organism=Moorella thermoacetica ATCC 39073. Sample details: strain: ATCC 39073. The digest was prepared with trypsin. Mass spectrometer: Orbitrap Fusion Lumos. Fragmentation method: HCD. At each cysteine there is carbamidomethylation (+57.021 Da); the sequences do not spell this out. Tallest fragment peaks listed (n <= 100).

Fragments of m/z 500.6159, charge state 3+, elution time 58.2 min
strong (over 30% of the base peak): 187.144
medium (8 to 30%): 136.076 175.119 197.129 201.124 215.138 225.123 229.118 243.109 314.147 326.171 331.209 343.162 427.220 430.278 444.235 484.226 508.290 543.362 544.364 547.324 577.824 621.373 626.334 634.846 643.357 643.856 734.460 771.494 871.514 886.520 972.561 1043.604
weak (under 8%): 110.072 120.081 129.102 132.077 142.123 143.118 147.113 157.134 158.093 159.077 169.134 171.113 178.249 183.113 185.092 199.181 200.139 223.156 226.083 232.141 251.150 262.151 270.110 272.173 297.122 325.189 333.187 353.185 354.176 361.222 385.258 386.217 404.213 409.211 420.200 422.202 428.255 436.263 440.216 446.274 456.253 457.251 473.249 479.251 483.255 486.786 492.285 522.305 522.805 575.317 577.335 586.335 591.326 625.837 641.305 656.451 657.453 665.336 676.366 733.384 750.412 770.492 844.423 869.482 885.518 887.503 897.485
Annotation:
187.144 a2
643.856 y11(2+) iso1
643.357 y11(2+)
175.119 y1
621.373 y5
734.460 y6
871.514 y7
508.290 y4
1043.604 y9
972.561 y8
197.129 b2-H2O
215.138 b2
634.846 y11-NH3(2+)
314.147 int(NQA)
577.824 y10-NH3(2+)
120.081 Imm-F
110.072 Imm-H
436.263 y7(2+)
361.222 y3
440.216 b4-NH3
522.805 y9(2+) iso1
262.151 y2
522.305 y9(2+)
577.335 y10-H2O(2+)
586.335 y10(2+)
486.786 y8(2+)
158.093 y1-NH3
Plausible peptides:
* TINQATHLLFVSR, 99%
Modified residues: none
Theoretical neutral mass: 1498.8256 Da
Mass error: +0.2 ppm
Share of listed intensity explained: 42%
Bonds covered: 11 of 12
Source protein: Phosphate-specific transport system accessory protein PhoU (Moth_0115, Q2RM85)
Position in protein: 193-205
Residues the ladder does not order: T1-I2
Probably mixed in: IDNLLVVGR (2+, m/z 499.80): b2 229.118, y2 232.141, y3 331.209, b3 343.162, y4 430.278, y5 543.362, y6 656.451, y7 770.492, y8 885.518